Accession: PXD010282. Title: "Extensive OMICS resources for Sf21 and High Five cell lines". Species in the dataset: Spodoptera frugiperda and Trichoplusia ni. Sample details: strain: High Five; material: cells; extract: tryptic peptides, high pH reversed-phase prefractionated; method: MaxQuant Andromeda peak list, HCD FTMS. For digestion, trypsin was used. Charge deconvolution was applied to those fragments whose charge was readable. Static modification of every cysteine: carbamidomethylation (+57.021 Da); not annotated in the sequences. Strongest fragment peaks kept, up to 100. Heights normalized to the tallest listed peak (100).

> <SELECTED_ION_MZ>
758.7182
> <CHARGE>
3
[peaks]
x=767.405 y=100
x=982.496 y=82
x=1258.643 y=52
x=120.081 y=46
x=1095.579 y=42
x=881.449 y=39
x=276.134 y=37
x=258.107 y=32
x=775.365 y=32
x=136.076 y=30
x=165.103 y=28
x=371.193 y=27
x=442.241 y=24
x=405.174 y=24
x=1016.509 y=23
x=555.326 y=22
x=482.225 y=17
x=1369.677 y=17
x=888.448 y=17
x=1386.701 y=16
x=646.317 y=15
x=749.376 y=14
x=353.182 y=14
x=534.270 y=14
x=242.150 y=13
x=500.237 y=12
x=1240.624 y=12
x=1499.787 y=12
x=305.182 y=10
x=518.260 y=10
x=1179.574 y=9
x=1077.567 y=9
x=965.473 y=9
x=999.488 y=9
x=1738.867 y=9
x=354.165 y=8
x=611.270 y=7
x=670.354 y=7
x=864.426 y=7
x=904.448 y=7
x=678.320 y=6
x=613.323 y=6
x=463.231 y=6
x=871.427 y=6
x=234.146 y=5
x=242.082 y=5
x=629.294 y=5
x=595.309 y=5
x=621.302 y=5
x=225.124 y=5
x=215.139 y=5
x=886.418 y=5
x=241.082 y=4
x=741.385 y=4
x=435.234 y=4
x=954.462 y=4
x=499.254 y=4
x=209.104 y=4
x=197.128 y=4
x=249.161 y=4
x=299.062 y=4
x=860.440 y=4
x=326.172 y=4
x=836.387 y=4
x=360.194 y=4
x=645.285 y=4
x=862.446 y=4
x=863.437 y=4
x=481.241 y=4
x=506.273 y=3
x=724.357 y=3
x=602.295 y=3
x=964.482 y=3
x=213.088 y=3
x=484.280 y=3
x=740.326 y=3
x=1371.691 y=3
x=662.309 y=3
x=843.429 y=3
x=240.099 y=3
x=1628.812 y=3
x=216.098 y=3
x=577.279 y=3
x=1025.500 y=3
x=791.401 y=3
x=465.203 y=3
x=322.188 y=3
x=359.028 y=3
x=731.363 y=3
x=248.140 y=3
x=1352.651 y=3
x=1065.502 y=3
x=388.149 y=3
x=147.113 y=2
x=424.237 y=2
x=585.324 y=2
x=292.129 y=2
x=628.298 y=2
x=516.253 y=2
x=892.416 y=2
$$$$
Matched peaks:
147.113  y1
234.146  y2
305.182  y3
442.241  y4
555.326  y5
670.354  y6
767.405  y7
881.449  y8
982.496  y9
1095.579  y10
1258.643  y11
1386.701  y12
1499.787  y13
276.134  b2
405.174  b3
518.260  b4
646.317  b5
775.365  b6
888.448  b7
1016.509  b8
1179.574  b9
863.437  y8-18
864.426  y8-17
964.482  y9-18
965.473  y9-17
1077.567  y10-18
1240.624  y11-18
1369.677  y12-17
741.385  y13-18^2
1738.867  y15-18
388.149  b3-17
629.294  b5-17
871.427  b7-17
999.488  b8-17
248.140  a2
197.128  internal LT-18
209.104  internal HA
213.088  internal PD
215.139  internal LT
216.098  internal TN
240.099  internal QE-18
242.150  internal LQ
258.107  internal QE
292.129  internal QY
322.188  internal LHA
326.172  internal PDL
353.182  internal QEL-18
371.193  internal QEL
463.231  internal PDLH
484.280  internal LQEL
499.254  internal QELQ
500.237  internal ELQE
534.270  internal PDLHA
621.302  internal PDLHAS
120.081  Imm-F
136.076  Imm-Y
Candidate sequences:
  FQELQELQYLTNPDLHASK (0.99)
Modified residues: none; Molecular formula: C102H156N26O33; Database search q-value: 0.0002; Precursor neutral mass: 2273.133 Da